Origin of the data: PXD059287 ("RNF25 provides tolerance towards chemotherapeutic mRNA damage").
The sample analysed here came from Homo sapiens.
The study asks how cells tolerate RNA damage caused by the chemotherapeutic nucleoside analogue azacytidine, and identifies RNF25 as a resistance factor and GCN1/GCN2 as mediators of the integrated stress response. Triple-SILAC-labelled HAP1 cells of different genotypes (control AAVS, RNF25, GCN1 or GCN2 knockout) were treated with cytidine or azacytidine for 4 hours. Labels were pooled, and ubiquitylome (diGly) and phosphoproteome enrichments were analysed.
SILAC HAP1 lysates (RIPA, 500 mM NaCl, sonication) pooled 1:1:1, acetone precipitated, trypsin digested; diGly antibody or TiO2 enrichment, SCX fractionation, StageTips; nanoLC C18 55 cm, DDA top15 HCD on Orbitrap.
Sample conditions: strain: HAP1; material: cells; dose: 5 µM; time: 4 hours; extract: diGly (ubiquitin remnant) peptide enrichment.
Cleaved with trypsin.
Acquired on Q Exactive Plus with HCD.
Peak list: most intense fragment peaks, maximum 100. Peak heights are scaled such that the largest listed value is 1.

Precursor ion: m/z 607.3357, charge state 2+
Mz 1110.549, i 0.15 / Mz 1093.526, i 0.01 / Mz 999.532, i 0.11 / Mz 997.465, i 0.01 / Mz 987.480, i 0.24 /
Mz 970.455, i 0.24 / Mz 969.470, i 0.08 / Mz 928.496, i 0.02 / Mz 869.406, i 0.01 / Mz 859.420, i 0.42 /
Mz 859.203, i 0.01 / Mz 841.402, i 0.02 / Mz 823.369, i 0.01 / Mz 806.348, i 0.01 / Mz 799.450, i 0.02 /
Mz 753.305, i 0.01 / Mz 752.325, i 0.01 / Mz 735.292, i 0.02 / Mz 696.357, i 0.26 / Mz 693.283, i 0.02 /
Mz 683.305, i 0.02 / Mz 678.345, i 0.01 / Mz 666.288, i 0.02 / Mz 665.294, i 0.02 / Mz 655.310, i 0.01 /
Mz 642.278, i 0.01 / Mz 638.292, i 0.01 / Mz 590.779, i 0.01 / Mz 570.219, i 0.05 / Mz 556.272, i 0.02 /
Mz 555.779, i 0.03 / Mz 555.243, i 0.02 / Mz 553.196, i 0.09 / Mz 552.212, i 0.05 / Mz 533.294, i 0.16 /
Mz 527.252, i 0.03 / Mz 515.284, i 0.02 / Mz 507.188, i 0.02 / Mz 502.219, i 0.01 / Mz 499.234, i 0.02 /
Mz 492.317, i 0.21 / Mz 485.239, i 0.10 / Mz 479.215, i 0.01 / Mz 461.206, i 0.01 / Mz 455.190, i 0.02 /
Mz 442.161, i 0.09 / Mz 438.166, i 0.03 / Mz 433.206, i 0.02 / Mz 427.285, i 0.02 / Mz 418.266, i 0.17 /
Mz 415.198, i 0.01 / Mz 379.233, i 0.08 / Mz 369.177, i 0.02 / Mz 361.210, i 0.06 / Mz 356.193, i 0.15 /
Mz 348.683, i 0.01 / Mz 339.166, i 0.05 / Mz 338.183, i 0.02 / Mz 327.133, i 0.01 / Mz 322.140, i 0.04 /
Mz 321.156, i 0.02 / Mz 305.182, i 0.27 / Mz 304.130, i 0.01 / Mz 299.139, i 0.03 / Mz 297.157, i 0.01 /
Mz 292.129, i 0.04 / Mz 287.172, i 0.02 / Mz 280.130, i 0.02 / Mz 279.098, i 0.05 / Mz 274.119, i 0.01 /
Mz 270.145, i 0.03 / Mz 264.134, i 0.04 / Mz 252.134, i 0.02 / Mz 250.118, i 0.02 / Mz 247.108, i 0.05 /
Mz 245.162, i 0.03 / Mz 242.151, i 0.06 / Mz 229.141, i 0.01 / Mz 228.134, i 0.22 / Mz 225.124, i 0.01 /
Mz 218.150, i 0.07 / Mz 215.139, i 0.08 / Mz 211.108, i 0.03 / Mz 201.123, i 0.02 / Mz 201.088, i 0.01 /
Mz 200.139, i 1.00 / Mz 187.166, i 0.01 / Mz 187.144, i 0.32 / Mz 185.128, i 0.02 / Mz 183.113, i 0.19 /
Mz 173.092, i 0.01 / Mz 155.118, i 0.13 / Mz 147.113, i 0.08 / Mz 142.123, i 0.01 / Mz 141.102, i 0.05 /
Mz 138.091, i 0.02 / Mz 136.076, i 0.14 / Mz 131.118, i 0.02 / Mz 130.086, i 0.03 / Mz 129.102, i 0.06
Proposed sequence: no confident match
Observed mass: 1212.657 Da